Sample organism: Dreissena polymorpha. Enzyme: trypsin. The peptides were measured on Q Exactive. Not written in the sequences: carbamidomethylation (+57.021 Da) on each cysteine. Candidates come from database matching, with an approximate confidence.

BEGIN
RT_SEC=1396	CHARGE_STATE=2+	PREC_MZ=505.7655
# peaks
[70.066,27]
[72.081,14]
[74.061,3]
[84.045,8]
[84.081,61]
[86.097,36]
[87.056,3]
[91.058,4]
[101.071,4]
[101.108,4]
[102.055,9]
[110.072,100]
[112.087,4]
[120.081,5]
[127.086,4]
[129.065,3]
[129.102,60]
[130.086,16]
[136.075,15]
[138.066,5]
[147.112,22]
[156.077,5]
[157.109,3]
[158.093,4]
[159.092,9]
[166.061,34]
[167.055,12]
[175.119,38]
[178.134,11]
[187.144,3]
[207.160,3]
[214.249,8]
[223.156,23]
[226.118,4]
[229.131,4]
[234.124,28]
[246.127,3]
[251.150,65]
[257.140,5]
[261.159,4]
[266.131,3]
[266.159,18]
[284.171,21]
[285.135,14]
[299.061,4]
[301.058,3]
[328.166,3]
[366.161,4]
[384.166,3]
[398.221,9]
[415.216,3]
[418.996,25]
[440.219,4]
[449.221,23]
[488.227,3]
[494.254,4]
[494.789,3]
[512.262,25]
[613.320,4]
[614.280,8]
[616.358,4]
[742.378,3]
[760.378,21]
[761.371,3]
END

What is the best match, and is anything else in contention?
LHFTPMHK
Est. probability: 0.99

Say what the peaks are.
70.066: Imm-P
74.061: Imm-T
84.081: Imm-K-NH3
86.097: Imm-L/I
101.108: Imm-K
110.072: Imm-H
120.081: Imm-F
129.102: y1-H2O
130.086: y1-NH3
147.112: y1
223.156: a2
251.150: b2
257.140: int(HF-CO)
266.159: y2-H2O
284.171: y2
285.135: int(HF)
366.161: int(PMH)
398.221: b3
415.216: y3
440.219: y7-H2O²⁺
449.221: y7²⁺
494.254: y4-H2O
512.262: y4
613.320: y5
742.378: y6-H2O
760.378: y6